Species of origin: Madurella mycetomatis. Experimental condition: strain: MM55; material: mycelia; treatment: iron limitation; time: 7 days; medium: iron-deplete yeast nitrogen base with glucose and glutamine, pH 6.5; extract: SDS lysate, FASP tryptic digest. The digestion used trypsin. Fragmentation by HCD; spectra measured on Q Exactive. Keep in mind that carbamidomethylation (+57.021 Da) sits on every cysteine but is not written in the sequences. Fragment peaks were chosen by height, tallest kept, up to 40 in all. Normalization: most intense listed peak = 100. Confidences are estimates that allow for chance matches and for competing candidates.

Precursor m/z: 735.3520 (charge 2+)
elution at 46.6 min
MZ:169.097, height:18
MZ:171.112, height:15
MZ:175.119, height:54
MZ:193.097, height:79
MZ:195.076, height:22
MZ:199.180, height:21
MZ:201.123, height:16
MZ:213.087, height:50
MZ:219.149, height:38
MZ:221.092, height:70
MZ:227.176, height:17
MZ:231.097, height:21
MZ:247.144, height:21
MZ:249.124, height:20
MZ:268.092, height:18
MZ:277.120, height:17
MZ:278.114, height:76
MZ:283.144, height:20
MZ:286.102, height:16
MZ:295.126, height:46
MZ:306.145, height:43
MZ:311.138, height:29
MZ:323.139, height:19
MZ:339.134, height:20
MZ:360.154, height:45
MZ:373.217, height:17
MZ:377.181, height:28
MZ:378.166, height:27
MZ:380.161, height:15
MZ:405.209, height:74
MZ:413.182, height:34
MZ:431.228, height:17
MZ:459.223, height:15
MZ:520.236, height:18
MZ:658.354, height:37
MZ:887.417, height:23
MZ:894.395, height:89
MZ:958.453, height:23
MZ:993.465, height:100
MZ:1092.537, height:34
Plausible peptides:
#1 ETFVVCTLDTER | 0.99
PTMs: only the fixed ones | Formula: C62H100N16O23S | Explained intensity: 39% | Cleavages seen: 7 of 11 | Taxon: Madurella mycetomatis | Observed mass: 1468.689 Da
Labelled peaks: 175.119 [y1], 405.209 [y3], 520.236 [y4], 894.395 [y7], 993.465 [y8], 1092.537 [y9], 231.097 [b2], 378.166 [b3], 213.087 [b2-H2O], 360.154 [b3-H2O], 459.223 [b4-H2O]